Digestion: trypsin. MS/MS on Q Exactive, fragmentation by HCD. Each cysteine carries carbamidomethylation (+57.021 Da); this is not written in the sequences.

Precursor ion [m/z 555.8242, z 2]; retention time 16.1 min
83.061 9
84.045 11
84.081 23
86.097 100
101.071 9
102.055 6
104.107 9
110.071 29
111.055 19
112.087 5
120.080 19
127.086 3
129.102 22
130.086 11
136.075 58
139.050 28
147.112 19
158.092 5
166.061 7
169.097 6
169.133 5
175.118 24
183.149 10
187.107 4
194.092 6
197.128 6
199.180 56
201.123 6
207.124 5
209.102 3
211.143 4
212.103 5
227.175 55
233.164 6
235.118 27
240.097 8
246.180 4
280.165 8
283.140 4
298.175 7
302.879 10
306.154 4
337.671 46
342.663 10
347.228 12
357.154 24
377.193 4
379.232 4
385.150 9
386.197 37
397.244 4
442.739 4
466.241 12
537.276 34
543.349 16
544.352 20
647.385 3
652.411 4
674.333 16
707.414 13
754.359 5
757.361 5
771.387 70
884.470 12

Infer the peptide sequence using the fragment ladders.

Precursor record: m/z 555.8242 | charge 2+ | neutral mass 1109.634 Da.

y-ion series, C-terminus onward, starting at 19.018 (water plus a proton):
y1 175.118: +156.100 = R
y 466.241: +291.123 = maybe Q + Y; order not shown
y 537.276: +71.035 = A
y 674.333: +137.057 = H
y 771.387: +97.054 = P
y 884.470: +113.083 = L/I
Between the last y ion and the whole peptide (MH+): 226.17 = possibly L/I + L/I

Together the steps give [gap 226.17]LPHA[gap 291.123]R, with each open stretch written as its mass. Leu and Ile weigh the same, so both are written L.

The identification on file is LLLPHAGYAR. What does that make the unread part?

Gap 226.17 -> LL (226.168)
Gap 291.123 -> GYA (291.122)
Whole peptide: calculated 1109.635 Da, measured 1109.634.

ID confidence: 99%
Fragment ions: y1 +R at 175.12; y4 +GYA at 466.24; y5 +A at 537.28; y6 +H at 674.33; y6++ at 337.67; y7 +P at 771.39; y7++ at 386.20; y8 +L at 884.47; y8++ at 442.74; b2 +LL at 227.18; y1-NH3 at 158.09; y7-NH3 at 754.36; a2 at 199.18; internal-LP-CO at 183.15; internal-PH-CO at 207.12; internal-HA at 209.10; internal-LP at 211.14; internal-PH at 235.12; internal-PHA at 306.15; imm L/I at 86.10; imm H at 110.07; imm R-NH3 at 112.09; imm Y at 136.08